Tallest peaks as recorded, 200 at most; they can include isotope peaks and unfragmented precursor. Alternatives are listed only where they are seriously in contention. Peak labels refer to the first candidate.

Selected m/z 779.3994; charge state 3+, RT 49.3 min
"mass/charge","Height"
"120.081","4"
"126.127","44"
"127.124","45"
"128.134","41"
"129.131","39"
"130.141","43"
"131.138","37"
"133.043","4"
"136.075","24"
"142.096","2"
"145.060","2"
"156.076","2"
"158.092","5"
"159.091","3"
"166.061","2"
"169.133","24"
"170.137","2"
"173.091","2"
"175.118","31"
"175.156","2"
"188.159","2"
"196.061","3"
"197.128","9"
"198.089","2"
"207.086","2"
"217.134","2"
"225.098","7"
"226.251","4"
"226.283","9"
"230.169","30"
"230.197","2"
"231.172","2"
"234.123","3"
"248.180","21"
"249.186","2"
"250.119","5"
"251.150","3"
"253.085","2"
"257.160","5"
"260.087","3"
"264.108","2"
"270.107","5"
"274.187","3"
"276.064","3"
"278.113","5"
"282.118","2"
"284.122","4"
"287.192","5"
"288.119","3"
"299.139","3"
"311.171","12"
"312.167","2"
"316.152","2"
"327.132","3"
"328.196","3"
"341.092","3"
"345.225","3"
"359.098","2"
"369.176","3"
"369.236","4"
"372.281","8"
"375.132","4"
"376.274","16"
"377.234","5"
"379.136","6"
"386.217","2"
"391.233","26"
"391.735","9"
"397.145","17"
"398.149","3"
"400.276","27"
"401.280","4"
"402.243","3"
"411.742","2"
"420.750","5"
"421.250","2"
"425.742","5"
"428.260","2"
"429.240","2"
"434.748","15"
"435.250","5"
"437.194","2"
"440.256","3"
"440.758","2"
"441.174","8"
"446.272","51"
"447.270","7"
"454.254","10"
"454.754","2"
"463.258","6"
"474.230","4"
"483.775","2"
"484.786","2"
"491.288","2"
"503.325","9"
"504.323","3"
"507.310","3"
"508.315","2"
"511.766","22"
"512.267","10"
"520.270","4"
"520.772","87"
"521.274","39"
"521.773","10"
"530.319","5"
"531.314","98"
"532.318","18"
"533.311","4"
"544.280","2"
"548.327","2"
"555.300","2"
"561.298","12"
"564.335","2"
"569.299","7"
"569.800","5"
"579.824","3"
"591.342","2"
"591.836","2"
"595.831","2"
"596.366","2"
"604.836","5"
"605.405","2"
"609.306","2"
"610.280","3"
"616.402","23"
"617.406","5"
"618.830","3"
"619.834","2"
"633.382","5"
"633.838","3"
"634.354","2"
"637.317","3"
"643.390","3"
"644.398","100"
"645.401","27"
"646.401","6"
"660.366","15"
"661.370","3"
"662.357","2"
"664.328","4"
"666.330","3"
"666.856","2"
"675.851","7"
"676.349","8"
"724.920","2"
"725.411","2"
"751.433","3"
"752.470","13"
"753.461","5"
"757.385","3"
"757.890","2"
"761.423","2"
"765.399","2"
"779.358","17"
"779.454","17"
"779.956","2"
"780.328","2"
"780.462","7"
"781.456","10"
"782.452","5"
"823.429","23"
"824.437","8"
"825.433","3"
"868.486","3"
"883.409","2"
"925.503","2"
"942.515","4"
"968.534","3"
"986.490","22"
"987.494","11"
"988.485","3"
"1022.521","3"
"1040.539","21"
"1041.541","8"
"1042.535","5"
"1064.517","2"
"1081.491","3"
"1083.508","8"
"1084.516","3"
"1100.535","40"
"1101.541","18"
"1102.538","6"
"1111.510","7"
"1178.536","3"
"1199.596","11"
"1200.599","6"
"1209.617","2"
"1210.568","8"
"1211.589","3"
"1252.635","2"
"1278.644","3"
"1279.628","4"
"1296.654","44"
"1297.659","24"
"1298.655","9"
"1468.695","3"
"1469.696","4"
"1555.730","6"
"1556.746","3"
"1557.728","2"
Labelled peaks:
m/z 175.12: y1
m/z 274.19: y2
m/z 345.23: y3
m/z 446.27: y4
m/z 561.30: y5
m/z 660.37: y6
m/z 823.43: y7
m/z 986.49: y8
m/z 1100.54: y9
m/z 1199.60: y10
m/z 1296.65: y11
m/z 1468.70: y13
m/z 1555.73: y14
m/z 287.19: b1
m/z 400.28: b2
m/z 531.31: b3
m/z 644.40: b4
m/z 781.46: b5
m/z 391.23: b5²⁺
m/z 868.49: b6
m/z 434.75: b6²⁺
m/z 925.50: b7
m/z 463.26: b7²⁺
m/z 1040.54: b8
m/z 520.77: b8²⁺
m/z 569.30: b9²⁺
m/z 618.83: b10²⁺
m/z 675.85: b11²⁺
m/z 757.39: b12²⁺
m/z 158.09: y1-NH3
m/z 257.16: y2-NH3
m/z 328.20: y3-NH3
m/z 428.26: y4-H2O
m/z 429.24: y4-NH3
m/z 1083.51: y9-NH3
m/z 1278.64: y11-H2O
m/z 1279.63: y11-NH3
m/z 425.74: b6-H2O²⁺
m/z 454.25: b7-H2O²⁺
m/z 1022.52: b8-H2O
m/z 511.77: b8-H2O²⁺
m/z 372.28: a2
m/z 503.33: a3
m/z 616.40: a4
m/z 753.46: a5
m/z 145.06: internal SG
m/z 169.13: internal PV-CO
m/z 173.09: internal TA
m/z 197.13: internal PV
m/z 207.09: internal HS-H2O
m/z 225.10: internal HS
m/z 250.12: internal NY-CO
m/z 251.15: internal IH
m/z 260.09: internal SGD
m/z 264.11: internal HSG-H2O
m/z 270.11: internal GDP
m/z 278.11: internal NY
m/z 282.12: internal HSG
m/z 288.12: internal DTA
m/z 299.14: internal YY-CO
m/z 311.17: internal PVN
m/z 316.15: internal VDT
m/z 327.13: internal YY
m/z 369.18: internal GDPV
m/z 397.15: internal HSGD
m/z 441.17: internal NYY
m/z 474.23: internal PVNY
m/z 136.08: Y immonium
m/z 230.17: intact tag
m/z 126.13: tag reporter
m/z 127.12: tag reporter
m/z 128.13: tag reporter
m/z 129.13: tag reporter
m/z 130.14: tag reporter
m/z 131.14: tag reporter
m/z 170.14: internal PV-CO 13C
m/z 231.17: intact tag 13C
m/z 391.74: b5²⁺ 13C
m/z 398.15: internal HSGD 13C
m/z 401.28: b2 13C
m/z 435.25: b6²⁺ 13C
m/z 454.75: b7-H2O²⁺ 13C
m/z 512.27: b8-H2O²⁺ 13C
m/z 521.27: b8²⁺ 13C
m/z 521.77: b8²⁺ 13C2
m/z 532.32: b3 13C
m/z 569.80: b9²⁺ 13C
m/z 617.41: a4 13C
m/z 645.40: b4 13C
m/z 646.40: b4 13C2
m/z 661.37: y6 13C
m/z 676.35: b11²⁺ 13C
m/z 757.89: b12²⁺ 13C
m/z 782.45: b5 13C
m/z 824.44: y7 13C
m/z 825.43: y7 13C2
m/z 987.49: y8 13C
m/z 1041.54: b8 13C
m/z 1042.54: b8 13C2
m/z 1084.52: y9-NH3 13C
m/z 1101.54: y9 13C
m/z 1102.54: y9 13C2
m/z 1200.60: y10 13C
m/z 1297.66: y11 13C
m/z 1298.66: y11 13C2
m/z 1469.70: y13 13C
m/z 1556.75: y14 13C
Leading candidate: (tmt)-GLMIHSGDPVNYYVDTAVR
Estimated confidence: secure
Other candidates: nothing close
Chemical formula: C101[13C]4H163N26[15N]O31S
Precursor error: -3.0 ppm
Intensity explained: 81%
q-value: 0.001
Protein match: Small ribosomal subunit protein uS3 (RPS3, P23396)
Location: 155-173
Organism: Homo sapiens
Observed mass: 2335.176 Da
Cleavage: one end was not made by the enzyme
Order not shown by the fragments: none

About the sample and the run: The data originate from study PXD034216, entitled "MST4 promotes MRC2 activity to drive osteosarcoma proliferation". The sample originates from Homo sapiens. Experimental condition: strain: SaOS-2; material: osteosarcoma cells; tmt mix: MST4 overexpression and empty vector control, three replicates each. Digestion protease: trypsin. Spectra from Orbitrap Fusion, fragmentation method HCD.